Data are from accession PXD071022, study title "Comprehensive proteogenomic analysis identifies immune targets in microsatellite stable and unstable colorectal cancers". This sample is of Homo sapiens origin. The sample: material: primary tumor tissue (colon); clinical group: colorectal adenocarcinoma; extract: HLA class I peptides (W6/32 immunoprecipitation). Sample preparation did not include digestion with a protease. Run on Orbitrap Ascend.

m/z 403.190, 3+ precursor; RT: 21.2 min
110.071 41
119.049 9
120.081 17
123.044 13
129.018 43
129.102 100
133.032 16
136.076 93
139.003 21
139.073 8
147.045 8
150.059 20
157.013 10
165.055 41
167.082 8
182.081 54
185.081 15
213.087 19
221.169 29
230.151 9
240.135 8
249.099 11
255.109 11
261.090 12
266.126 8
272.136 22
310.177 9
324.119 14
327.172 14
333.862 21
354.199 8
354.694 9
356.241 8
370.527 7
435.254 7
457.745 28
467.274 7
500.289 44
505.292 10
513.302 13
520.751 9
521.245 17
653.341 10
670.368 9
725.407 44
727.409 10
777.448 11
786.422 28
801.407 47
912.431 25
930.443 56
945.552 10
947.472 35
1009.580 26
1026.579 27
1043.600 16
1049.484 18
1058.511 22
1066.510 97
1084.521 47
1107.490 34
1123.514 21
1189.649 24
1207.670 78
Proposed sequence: KQREQMEQM (prob. 0.99)
Modified residues: none | Formula: C47H82N16O17S2 | Calculated monoisotopic mass: 1206.5485 Da | Protein's organism: Homo sapiens | Observed mass: 1206.548 Da
Matched peaks:
m/z 150.059: y(1)
m/z 670.368: b(5)
m/z 801.407: b(6)
m/z 930.443: b(7)
m/z 1058.511: b(8)
m/z 261.090: y(2)-NH3
m/z 240.135: b(2)-NH3
m/z 120.081: b(2)-H2O²⁺
m/z 653.341: b(5)-NH3
m/z 327.172: b(5)-NH3²⁺
m/z 912.431: b(7)-H2O
m/z 520.751: b(8)-H2O²⁺
m/z 521.245: b(8)-NH3²⁺